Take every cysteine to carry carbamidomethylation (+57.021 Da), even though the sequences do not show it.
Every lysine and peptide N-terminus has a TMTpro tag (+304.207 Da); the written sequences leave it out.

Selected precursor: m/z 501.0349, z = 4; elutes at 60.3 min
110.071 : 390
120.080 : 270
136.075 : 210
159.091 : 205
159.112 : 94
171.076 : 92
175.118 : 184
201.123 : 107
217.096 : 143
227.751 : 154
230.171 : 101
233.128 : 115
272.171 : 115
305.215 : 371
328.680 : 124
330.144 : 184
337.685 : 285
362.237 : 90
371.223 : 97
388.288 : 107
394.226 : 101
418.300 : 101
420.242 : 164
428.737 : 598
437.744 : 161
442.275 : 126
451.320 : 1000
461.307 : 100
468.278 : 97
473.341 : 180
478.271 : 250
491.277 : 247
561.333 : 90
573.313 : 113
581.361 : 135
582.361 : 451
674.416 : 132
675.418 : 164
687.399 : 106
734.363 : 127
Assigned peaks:
451.320	y1
582.361	y2
573.313	b2
337.685	b3(2+)
394.226	b4(2+)
437.744	b5(2+)
328.680	b3-H2O(2+)
428.737	b5-H2O(2+)
478.271	b6-H2O(2+)
201.123	int(IS)
110.071	imm H
136.075	imm Y
305.215	whole tag
Candidates, best first:
- MHTISVPYSVMK [0.98]
Modifications: only the fixed ones
Formula: C78[13C]14H151N17[15N]4O23S2
Precursor mass error: +1.0 ppm
Explained intensity: 53%
Cleavages seen: 6 of 11
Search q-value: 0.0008
From protein: Disco-interacting protein 2 homolog B (DIP2B, Q9P265)

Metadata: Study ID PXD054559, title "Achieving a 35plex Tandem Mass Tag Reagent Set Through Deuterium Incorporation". Sample source (organism): Homo sapiens. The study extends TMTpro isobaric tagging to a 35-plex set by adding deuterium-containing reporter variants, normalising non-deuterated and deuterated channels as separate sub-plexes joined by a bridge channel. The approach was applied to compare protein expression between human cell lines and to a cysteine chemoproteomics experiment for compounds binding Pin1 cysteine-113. Sample conditions: material: cells. Cleavage enzyme: trypsin. The spectra were recorded with HCD fragmentation.